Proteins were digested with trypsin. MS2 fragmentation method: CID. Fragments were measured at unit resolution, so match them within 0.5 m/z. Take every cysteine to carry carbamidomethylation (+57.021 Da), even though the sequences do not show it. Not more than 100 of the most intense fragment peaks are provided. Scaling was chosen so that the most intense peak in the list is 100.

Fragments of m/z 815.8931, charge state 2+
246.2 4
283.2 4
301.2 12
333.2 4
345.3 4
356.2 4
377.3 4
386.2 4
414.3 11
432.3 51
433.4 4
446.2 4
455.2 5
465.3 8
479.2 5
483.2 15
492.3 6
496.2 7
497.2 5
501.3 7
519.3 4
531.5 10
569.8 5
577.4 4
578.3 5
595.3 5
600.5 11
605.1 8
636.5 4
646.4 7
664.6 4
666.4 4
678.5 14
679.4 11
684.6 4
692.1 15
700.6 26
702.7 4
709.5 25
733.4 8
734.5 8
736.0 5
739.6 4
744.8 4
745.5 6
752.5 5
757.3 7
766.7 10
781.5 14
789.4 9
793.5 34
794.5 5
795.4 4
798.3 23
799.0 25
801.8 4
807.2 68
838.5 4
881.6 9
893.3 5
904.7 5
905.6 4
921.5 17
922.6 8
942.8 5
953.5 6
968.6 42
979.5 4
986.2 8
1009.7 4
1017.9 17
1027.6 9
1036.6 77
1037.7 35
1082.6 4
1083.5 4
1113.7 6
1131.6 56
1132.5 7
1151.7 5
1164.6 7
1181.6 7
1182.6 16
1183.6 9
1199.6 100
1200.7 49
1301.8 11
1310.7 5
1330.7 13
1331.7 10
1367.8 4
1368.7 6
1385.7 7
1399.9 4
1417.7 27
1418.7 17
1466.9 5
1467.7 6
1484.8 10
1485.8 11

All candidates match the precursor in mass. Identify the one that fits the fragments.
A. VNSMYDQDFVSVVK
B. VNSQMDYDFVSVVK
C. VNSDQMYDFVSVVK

Best fit: A

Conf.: confident, 99%
Peak identities: 246.2 [y2] | 345.3 [y3] | 531.5 [y5] | 678.5 [y6] | 793.5 [y7] | 921.5 [y8] | 1036.6 [y9] | 1199.6 [y10] | 600.5 [y10²⁺] | 1330.7 [y11] | 1417.7 [y12] | 709.5 [y12²⁺] | 766.7 [y13²⁺] | 301.2 [b3] | 595.3 [b5] | 838.5 [b7] | 953.5 [b8] | 1385.7 [b12] | 1484.8 [b13] | 700.6 [y12-H2O²⁺] | 283.2 [b3-H2O] | 577.4 [b5-H2O] | 578.3 [b5-NH3] | 1368.7 [b12-NH3] | 1467.7 [b13-NH3] | 414.3 [y4-H2O or b4-H2O] | 432.3 [b4 or y4] | 1182.6 [y10-NH3 or b10-NH3] | 807.2 [prec-H2O²⁺] | 794.5 [y7 isotope] | 922.6 [y8 isotope] | 1037.7 [y9 isotope] | 1200.7 [y10 isotope] | 1331.7 [y11 isotope] | 1418.7 [y12 isotope] | 1485.8 [b13 isotope]